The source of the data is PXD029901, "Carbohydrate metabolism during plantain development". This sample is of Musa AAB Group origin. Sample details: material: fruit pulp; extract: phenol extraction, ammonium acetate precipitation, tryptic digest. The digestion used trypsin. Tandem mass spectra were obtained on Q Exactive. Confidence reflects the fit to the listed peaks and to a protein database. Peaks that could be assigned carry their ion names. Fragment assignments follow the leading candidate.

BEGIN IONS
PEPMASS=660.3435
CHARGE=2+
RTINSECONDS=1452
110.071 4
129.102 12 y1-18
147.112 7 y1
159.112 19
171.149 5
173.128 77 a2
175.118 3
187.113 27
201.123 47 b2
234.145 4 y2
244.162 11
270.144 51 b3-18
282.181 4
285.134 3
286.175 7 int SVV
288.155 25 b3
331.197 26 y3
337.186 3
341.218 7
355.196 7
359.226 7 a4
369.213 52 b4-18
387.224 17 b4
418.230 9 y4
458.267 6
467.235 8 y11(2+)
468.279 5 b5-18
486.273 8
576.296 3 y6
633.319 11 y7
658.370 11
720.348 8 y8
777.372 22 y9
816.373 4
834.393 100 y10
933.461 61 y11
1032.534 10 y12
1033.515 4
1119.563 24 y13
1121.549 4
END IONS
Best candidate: SISVVGGSGGTSPSK
Confidence: very strong, 99%
Formula: C54H94N16O22
Share of listed intensity explained: 82%
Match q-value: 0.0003